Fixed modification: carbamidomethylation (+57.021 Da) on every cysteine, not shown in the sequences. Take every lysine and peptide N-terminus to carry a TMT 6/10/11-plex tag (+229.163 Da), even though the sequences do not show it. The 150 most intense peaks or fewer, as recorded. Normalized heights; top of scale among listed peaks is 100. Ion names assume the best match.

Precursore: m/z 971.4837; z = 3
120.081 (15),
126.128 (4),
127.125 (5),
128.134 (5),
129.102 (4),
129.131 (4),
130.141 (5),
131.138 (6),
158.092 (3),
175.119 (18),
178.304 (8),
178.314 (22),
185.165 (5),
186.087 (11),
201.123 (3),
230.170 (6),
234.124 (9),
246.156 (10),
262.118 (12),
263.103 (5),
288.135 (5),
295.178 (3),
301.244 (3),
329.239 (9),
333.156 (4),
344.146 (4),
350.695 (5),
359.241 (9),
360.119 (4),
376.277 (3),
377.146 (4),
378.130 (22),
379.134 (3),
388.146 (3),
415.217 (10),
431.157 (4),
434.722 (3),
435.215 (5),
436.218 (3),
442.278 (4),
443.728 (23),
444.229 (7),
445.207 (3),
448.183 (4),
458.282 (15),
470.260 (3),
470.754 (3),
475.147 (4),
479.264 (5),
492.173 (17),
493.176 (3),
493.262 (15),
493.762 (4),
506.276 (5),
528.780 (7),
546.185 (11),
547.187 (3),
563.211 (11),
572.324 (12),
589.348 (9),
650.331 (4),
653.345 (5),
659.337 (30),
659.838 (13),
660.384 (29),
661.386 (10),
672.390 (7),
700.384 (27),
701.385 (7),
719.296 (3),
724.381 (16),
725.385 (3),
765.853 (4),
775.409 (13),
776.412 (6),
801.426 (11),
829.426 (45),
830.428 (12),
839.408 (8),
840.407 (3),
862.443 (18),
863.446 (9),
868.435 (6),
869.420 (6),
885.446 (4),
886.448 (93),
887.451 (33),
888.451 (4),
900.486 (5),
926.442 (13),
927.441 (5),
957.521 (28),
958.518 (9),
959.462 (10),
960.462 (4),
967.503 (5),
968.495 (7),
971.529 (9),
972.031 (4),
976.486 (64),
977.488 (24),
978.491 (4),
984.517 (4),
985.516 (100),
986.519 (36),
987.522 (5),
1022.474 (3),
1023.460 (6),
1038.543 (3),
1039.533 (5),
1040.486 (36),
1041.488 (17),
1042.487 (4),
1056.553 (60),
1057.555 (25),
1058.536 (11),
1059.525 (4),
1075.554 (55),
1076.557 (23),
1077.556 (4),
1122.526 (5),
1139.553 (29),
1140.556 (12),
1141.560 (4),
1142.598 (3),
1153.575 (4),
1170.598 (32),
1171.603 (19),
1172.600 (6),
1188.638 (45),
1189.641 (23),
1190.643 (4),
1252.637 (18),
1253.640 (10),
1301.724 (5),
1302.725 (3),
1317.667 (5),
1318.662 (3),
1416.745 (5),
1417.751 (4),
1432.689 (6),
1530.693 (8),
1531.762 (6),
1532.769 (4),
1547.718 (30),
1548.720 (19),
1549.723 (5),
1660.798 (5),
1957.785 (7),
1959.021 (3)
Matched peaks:
175.119: y1 +R
246.156: y2 +A
359.241: y3 +I
506.276: y4 +M(ox)
653.345: y5 +F
724.381: y6 +A
839.408: y7 +D
926.442: y8 +S
1040.486: y9 +N
1139.553: y10 +V
1252.637: y11 +L
329.239: b1 +V
458.282: b2 +E
572.324: b3 +N
700.384: b4 +Q
829.426: b5 +E
886.448: b6 +G
985.516: b7 +V
1056.553: b8 +A
1170.598: b9 +N
1317.667: b10 +F
1432.689: b11 +D
1547.718: b12 +D
1660.798: b13 +I
158.092: y1-17
442.278: y4-64
589.348: y5-64
660.384: y6-64
775.409: y7-64
862.443: y8-64
976.486: y9-64
1022.474: y9-18
1023.460: y9-17
1075.554: y10-64
1122.526: y10-17
1188.638: y11-64
1301.724: y12-64
1416.745: y13-64
868.435: b6-18
869.420: b6-17
967.503: b7-18
968.495: b7-17
1038.543: b8-18
1039.533: b8-17
1153.575: b9-17
1530.693: b12-17
301.244: a1
672.390: a4
801.426: a5
957.521: a7
1142.598: a9
186.087: int(AN)
234.124: int(NF-28)
262.118: int(NF)
263.103: int(FD)
333.156: int(ANF)
344.146: int(DDI)
377.146: int(NFD)
378.130: int(FDD)
388.146: int(NSDA)
448.183: int(ANFD)
492.173: int(NFDD)
120.081: imm(F)
230.170: whole tag
126.128: tag reporter
127.125: tag reporter
128.134: tag reporter
129.131: tag reporter
130.141: tag reporter
131.138: tag reporter
379.134: int(FDD) M+1
493.176: int(NFDD) M+1
661.386: y6-64 M+1
701.385: b4 M+1
725.385: y6 M+1
776.412: y7-64 M+1
830.428: b5 M+1
840.407: y7 M+1
863.446: y8-64 M+1
887.451: b6 M+1
888.451: b6 M+2
927.441: y8 M+1
958.518: a7 M+1
977.488: y9-64 M+1
978.491: y9-64 M+2
986.519: b7 M+1
987.522: b7 M+2
1041.488: y9 M+1
1042.487: y9 M+2
1057.555: b8 M+1
1076.557: y10-64 M+1
1077.556: y10-64 M+2
1140.556: y10 M+1
1141.560: y10 M+2
1171.603: b9 M+1
1172.600: b9 M+2
1189.641: y11-64 M+1
1190.643: y11-64 M+2
1253.640: y11 M+1
1302.725: y12-64 M+1
1318.662: b10 M+1
1417.751: y13-64 M+1
1548.720: b12 M+1
1549.723: b12 M+2
Leading candidate: VENQEGVANFDDILVNSDAFM(ox)IAR (prob. 99%)
Modified residues: oxidation on M21; Monoisotopic mass: 2911.4225 Da; Error: +2.3 ppm; Bonds covered: 23 of 23; Measured neutral mass: 2911.429 Da

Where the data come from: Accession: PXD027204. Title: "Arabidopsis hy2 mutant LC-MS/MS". Taxonomy: Arabidopsis thaliana. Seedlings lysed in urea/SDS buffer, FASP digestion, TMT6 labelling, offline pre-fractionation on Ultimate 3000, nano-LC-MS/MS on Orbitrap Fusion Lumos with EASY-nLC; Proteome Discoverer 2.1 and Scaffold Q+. Sample details: strain: Col-4; material: seedlings; genotype: wild type; medium: half-strength Murashige and Skoog, 1% sucrose, agar; fraction: 5. Protease for the digest: trypsin. Instrument and fragmentation method: Orbitrap Fusion Lumos, HCD.